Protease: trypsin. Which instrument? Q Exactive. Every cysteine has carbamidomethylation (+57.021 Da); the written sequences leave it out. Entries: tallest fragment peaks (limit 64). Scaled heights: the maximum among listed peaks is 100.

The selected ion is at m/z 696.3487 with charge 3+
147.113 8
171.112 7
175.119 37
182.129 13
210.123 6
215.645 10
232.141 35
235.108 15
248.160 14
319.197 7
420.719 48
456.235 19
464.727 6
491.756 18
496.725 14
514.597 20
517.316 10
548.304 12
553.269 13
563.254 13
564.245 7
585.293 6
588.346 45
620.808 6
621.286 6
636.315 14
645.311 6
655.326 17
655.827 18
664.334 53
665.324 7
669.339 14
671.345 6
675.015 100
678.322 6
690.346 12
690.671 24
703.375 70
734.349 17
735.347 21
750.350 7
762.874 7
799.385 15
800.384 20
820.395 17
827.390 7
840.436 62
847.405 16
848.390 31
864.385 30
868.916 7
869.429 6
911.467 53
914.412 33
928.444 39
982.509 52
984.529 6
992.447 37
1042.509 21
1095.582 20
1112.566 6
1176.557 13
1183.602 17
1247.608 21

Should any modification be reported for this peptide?
Yes, the following: oxidation on M5.

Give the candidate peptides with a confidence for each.
- TRASM(+15.99)TAEQLAAHDATLQR (99%)

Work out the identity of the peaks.
prec-CH4SO+++ = 675.015; y6 = 703.375; y7 = 840.436; y8 = 911.467; y9 = 982.509; y7++ = 420.719; y5 = 588.346; b9-CH4SO = 928.444; b9 = 992.447; y1 = 175.119; b8 = 864.385; prec-NH3+++ = 690.671; b7 = 735.347; b12 = 1247.608; y10 = 1095.582; b8-CH4SO = 800.384; y8++ = 456.235; y9++ = 491.756; b12-CH4SO = 1183.602; b9++ = 496.725; b5 = 563.254; b10++ = 553.269; b11 = 1176.557; y10++ = 548.304; prec-H2O+++ = 690.346; y4 = 517.316; b14++ = 750.350; b16-H2O++ = 827.390; b7-CH4SO = 671.345; b11-CH4SO = 1112.566

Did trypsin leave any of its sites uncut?
Cleavage did not occur after R2; the total is 1.